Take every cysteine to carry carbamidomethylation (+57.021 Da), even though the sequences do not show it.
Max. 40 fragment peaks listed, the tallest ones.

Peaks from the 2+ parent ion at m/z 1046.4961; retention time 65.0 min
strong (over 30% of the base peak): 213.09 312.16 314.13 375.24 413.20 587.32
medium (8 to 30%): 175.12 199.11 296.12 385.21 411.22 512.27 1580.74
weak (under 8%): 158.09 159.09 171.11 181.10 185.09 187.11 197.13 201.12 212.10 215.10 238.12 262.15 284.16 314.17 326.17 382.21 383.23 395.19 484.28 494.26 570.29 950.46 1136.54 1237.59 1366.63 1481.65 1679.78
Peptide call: TPDVVVDETWFTDPDLSR (near certain, 99%)
Molecular formula: C93H138N22O33
Matched intensity: 95%
Cleavages seen: 13 of 17
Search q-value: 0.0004
Observed mass: 2090.978 Da
Residues the ladder does not order: T1-P2, F11-D13, P14-D15
Matched peaks: y_5 = 587.32, b_3 = 314.13, int. PD = 213.09, y_3 = 375.24, b_4 = 413.20, int. PDV = 312.16, a_4 = 385.21, y_1 = 175.12, b_2 = 199.11, b_5 = 512.27, int. PDVV = 411.22, b_3-H2O = 296.12, y_13 = 1580.74, y_12 = 1481.65, b_4-H2O = 395.19, y_10 = 1237.59, y_9 = 1136.54, y_5-NH3 = 570.29, int. LS = 201.12, int. DV-CO = 187.11, a_2 = 171.11, a_5 = 484.28, b_5-H2O = 494.26, int. PD-CO = 185.09, y_14 = 1679.78, int. DV = 215.10, Imm-W = 159.09, int. DVV = 314.17, b_2-H2O = 181.10, y_2 = 262.15, y_11 = 1366.63, y_8 = 950.46, y_1-NH3 = 158.09, int. PDL = 326.17

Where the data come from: Enzymatic digestion was performed using trypsin. Dissociation method: HCD.